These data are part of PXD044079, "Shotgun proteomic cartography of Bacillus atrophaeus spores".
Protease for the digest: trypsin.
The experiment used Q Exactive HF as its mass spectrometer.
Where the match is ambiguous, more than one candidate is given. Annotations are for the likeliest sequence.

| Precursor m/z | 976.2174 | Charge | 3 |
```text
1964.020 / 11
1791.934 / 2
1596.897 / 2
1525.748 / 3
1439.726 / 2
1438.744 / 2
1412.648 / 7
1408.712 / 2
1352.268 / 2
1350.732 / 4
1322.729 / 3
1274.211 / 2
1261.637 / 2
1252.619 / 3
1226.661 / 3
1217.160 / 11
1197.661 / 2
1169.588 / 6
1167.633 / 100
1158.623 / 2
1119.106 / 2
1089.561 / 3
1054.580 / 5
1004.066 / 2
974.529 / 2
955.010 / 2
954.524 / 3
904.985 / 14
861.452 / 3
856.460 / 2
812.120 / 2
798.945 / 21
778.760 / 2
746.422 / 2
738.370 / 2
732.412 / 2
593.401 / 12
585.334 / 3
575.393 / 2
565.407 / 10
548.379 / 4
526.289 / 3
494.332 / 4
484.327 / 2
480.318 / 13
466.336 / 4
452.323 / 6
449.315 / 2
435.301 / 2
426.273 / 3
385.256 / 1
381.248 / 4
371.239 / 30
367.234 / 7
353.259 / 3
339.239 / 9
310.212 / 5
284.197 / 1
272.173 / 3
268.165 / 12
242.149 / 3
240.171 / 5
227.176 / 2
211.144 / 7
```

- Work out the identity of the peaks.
  y3+ +PVR (371.239) | y11+ (1197.661) | y15+ (1596.897) | y15++ (798.945) | y16++ +N[+0.9840] (856.460) | y17++ +P (904.985) | y18++ +V (954.524) | y19++ +V (1004.066) | y20++ +T (1054.580) | y21++ +E (1119.106) | y22++ +P (1167.633) | y23++ +V (1217.160) | y26++ +GPI (1350.732) | b2+ +LL (227.176) | b3+ +G (284.197) | b4+ +P (381.248) | b5+ +I (494.332) | b6+ +V (593.401) | y17-NH3+ (1791.934) | y22-H2O++ (1158.623) | b6-H2O+ (575.393) | a5+ (466.336) | a6+ (565.407) | internal PI (211.144) | internal LGP (268.165) | internal PIV (310.212) | internal GPIV (367.234) | internal PETVV (526.289)

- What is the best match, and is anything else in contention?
  LLGPIVPETVVPN[+0.9840]GSRVPGTPFVLDPVR
Match probability: 98%

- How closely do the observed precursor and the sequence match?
  Calculated m/z: 976.2182; error: -0.8 ppm.

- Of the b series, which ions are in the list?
  b2, b3, b4, b5 and b6.

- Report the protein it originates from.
  2-methylcitrate dehydratase (prpD, A0ABM5LYS3), residues 58 to 85.